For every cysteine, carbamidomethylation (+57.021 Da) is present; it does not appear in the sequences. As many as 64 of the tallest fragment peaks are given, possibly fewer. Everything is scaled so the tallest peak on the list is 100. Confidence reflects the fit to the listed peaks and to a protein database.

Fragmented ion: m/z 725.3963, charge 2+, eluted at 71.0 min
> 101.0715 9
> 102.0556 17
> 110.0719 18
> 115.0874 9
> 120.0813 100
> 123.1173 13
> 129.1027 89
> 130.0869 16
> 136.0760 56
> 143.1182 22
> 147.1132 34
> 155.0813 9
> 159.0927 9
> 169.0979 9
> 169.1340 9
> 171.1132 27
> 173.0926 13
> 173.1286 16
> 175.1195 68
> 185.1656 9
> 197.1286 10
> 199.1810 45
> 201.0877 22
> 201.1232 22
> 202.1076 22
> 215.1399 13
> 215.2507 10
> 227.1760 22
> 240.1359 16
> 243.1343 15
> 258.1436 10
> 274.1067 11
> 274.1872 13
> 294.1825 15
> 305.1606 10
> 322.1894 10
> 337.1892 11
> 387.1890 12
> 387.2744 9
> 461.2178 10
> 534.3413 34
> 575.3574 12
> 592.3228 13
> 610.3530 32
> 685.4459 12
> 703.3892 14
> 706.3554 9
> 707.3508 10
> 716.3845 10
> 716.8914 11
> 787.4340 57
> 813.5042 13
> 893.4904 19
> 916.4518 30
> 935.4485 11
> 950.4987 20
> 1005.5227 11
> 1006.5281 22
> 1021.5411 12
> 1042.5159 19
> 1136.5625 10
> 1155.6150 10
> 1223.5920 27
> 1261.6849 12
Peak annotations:
| m/z | ion |
|---|---|
| 175.1195 | y1 |
| 322.1894 | y2 |
| 534.3413 | y4 |
| 893.4904 | y7 |
| 610.3530 | y10++ |
| 916.4518 | b8 |
| 305.1606 | y2-NH3 |
| 716.8914 | parent-NH3++ |
| 102.0556 | imm E |
| 120.0813 | imm F |
Candidate peptides:
#1 TEGLRPFDIVFR [0.90]
Modifications: none
Monoisotopic mass: 1448.7776 Da
Error: +0.3 ppm
Bonds covered: 5 of 11
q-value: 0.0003
Taxon: Ectocarpus siliculosus
Order taken from the database: T1-E2, G3-R5, P6-D8, I9-V10

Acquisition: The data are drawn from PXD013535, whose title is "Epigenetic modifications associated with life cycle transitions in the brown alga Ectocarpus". Material from Ectocarpus siliculosus was analysed. Experimental condition: strain: Ec32; material: histones from isolated nuclei; extract: acid-extracted histones, SDS-PAGE gel band, protease digest. Digestion enzyme: trypsin. MS instrument: Q Exactive HF-X | fragmentation: HCD.